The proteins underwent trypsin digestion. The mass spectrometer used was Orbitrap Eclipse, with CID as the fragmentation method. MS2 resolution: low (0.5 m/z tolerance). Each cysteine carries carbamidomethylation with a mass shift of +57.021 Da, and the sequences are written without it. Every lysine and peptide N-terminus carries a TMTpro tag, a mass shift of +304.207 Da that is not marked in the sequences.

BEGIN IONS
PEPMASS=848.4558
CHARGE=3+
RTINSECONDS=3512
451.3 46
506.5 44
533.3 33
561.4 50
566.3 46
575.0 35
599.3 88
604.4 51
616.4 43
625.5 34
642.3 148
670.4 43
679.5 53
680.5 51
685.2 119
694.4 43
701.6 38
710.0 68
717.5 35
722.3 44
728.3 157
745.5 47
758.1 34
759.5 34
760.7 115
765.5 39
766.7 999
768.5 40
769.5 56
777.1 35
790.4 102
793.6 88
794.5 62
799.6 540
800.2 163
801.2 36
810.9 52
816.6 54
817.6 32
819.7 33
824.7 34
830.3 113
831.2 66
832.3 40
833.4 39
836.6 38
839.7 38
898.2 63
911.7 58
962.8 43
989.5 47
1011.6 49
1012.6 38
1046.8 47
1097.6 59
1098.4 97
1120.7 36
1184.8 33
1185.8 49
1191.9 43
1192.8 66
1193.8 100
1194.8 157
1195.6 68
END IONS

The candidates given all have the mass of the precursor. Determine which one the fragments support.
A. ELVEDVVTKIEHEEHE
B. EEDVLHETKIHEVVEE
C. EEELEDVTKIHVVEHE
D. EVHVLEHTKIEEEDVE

Best fit: D
In terms of matched b and y ions, the counts are 3 for A, 3 for B, 1 for C and 11 for D.

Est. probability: 99%
Peak assignments: {"b2": 533.3, "b3": 670.4, "b4": 769.5, "b6": 1011.6, "b10^3+": 599.3, "b12^3+": 685.2, "b13^3+": 728.3, "b15^3+": 799.6, "b11^3+ or a3": 642.3, "y10^2+ or b14^3+": 766.7, "b6 isotope": 1012.6}